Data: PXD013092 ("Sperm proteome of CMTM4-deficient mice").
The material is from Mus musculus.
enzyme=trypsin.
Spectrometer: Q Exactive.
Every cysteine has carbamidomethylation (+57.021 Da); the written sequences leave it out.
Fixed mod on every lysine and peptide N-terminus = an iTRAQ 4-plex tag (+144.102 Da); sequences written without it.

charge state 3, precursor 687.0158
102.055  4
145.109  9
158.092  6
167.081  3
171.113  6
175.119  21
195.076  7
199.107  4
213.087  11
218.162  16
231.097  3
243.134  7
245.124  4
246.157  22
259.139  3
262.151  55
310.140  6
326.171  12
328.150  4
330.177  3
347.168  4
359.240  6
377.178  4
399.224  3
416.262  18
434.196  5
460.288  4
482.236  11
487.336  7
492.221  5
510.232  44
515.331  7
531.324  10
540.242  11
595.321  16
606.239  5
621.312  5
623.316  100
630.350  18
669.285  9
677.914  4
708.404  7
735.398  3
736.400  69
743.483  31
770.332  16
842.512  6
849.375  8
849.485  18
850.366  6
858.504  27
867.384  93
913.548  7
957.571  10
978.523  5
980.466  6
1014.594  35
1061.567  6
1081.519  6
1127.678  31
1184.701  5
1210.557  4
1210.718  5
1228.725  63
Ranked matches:
1. DSYLILETLPTEYDSR (99%)
PTMs: only the fixed ones
Molecular formula: C89[13C]3H143N20[15N]O32
Monoisotopic mass: 2058.0279 Da
Intensity explained: 62%
Bonds covered: 14 of 15
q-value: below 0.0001
Assigned peaks: 102.055: E immonium; 145.109: tag ion; 158.092: y1-NH3; 171.113: internal-PT-CO; 175.119: y1; 199.107: internal-PT; 213.087: internal-ET-H2O; 231.097: internal-ET; 243.134: internal-LE; 245.124: y2-NH3; 262.151: y2; 310.140: internal-PTE-H2O; 328.150: internal-PTE; 347.168: b2; 377.178: y3; 434.196: y7 2+; 482.236: a3; 492.221: b3-H2O; 510.232: b3; 540.242: y4; 595.321: a4; 606.239: internal-PTEYD; 623.316: b4; 669.285: y5; 708.404: a5; 736.400: b5; 770.332: y6; 849.375: y7-H2O; 849.485: b6; 850.366: y7-NH3; 867.384: y7; 978.523: b7; 980.466: y8; 1061.567: b8-H2O; 1081.519: y9; 1210.557: y10